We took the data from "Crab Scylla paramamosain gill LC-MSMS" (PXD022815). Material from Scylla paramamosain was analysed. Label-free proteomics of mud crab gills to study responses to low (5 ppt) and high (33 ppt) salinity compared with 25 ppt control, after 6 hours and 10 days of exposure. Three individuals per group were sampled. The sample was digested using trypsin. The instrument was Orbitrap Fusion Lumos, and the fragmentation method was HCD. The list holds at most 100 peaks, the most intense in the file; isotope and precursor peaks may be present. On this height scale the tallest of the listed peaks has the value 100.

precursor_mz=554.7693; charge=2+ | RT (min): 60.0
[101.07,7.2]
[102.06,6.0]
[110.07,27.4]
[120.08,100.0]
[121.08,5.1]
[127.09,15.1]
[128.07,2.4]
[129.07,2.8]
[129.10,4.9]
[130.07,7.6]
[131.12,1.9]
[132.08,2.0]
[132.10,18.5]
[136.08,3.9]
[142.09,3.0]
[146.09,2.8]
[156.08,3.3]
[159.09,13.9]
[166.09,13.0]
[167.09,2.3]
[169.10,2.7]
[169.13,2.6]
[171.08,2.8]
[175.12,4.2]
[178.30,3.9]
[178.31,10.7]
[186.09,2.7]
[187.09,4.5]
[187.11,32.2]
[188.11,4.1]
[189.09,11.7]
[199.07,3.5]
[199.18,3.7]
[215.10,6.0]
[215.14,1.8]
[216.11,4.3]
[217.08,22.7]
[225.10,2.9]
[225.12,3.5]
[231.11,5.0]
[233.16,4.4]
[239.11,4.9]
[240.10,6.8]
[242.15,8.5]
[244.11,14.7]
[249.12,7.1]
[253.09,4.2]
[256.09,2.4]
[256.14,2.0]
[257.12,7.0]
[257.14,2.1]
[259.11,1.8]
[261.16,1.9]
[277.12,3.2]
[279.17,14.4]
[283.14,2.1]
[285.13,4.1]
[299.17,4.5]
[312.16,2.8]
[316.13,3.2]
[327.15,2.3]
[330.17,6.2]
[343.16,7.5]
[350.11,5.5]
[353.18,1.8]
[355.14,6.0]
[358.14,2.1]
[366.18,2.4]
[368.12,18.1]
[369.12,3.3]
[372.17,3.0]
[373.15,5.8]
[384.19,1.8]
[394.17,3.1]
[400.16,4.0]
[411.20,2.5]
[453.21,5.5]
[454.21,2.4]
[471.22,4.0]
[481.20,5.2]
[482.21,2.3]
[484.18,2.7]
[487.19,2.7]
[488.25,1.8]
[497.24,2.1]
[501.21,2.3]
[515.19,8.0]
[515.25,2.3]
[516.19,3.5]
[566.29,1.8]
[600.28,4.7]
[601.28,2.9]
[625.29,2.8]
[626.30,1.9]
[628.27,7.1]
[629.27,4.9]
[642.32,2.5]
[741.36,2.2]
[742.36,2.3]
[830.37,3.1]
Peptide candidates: {"SELQGWEFL": "confident, 98%"}
Intensity explained: 38%
Ion assignments: 101.07 (Q immonium) | 102.06 (E immonium) | 120.08 (F immonium) | 121.08 (F immonium 13C) | 132.10 (y1) | 159.09 (W immonium) | 189.09 (a2) | 199.07 (b2-H2O) | 217.08 (b2) | 261.16 (y2-H2O) | 279.17 (y2) | 299.17 (LQG internal) | 312.16 (b3-H2O) | 330.17 (b3) | 355.14 (GWE-H2O internal) | 372.17 (QGW internal) | 373.15 (GWE internal) | 497.24 (b5-H2O) | 501.21 (QGWE internal) | 515.25 (b5) | 830.37 (b7)